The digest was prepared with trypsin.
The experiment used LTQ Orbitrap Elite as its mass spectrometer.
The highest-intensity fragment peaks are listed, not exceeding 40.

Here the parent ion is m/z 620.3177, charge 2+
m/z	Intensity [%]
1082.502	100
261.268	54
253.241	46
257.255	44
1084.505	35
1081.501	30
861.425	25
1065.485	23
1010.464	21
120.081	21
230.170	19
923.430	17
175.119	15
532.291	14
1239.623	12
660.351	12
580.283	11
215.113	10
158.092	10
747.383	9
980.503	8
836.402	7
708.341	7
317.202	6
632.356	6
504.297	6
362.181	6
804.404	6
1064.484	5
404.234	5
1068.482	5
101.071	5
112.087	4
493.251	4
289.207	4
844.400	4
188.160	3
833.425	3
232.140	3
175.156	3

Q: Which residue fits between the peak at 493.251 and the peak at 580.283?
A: A residue mass of 87.032, that of serine (S), matches the observed gap of 87.032.

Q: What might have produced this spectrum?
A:
  (+229.16)-SSQQSGGFGR: confident

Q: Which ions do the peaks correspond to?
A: Q immonium 101.071; R-NH3 immonium 112.087; F immonium 120.081; y1-NH3+ 158.092; y1+ 175.119; y2-NH3+ 215.113; intact tag 230.170; y2+ 232.140; a1+ 289.207; b1+ 317.202; y3-NH3+ 362.181; b2+ 404.234; y5+ 493.251; a3+ 504.297; b3+ 532.291; y6+ 580.283; a4+ 632.356; b4+ 660.351; y7+ 708.341; b5+ 747.383; b6+ 804.404; a7+ 833.425; y8+ 836.402; b7-NH3+ 844.400; b7+ 861.425; y9+ 923.430; precursor+ 1239.623

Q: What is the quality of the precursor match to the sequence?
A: The mass error is +0.2 ppm, as the calculated m/z is 620.3176.